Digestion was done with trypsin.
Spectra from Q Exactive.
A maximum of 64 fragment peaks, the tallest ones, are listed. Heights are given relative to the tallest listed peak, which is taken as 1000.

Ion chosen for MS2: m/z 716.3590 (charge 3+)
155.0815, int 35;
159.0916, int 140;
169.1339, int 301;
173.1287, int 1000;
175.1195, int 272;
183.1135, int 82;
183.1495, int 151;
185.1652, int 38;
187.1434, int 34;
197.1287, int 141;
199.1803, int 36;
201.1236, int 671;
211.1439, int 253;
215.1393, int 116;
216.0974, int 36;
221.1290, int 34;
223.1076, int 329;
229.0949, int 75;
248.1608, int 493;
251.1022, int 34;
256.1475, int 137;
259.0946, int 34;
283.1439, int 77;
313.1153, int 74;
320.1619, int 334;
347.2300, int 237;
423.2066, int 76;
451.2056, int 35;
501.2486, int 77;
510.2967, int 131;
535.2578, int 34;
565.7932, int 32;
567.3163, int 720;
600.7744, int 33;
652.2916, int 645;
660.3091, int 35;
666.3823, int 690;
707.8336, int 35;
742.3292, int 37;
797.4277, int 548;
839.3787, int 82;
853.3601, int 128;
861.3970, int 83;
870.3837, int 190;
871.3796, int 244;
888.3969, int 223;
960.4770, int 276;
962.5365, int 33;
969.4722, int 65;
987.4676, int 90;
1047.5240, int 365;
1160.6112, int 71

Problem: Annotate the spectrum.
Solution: 248.1608 -> y_2 | 347.2300 -> y_3 | 510.2967 -> y_4 | 567.3163 -> y_5 | 666.3823 -> y_6 | 797.4277 -> y_7 | 960.4770 -> y_8 | 1047.5240 -> y_9 | 1160.6112 -> y_10 | 201.1236 -> b_2 | 888.3969 -> b_8 | 987.4676 -> b_9 | 183.1135 -> b_2-H2O | 742.3292 -> b_7-NH3 | 870.3837 -> b_8-H2O | 871.3796 -> b_8-NH3 | 173.1287 -> a_2 | 216.0974 -> internal NT | 223.1076 -> internal SY-CO | 251.1022 -> internal SY | 259.0946 -> internal EE | 320.1619 -> internal VGY | 451.2056 -> internal YMVG

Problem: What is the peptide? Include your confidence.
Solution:
1) SLVDNTEEVLSYMVGYVTK (confident, 99%)

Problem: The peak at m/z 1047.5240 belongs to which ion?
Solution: m/z 1047.5240 represents y_9, namely the last 9 residues (SYMVGYVTK), charge 1+.

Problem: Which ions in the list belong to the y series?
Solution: y2, y3, y4, y5, y6, y7, y8, y9 and y10.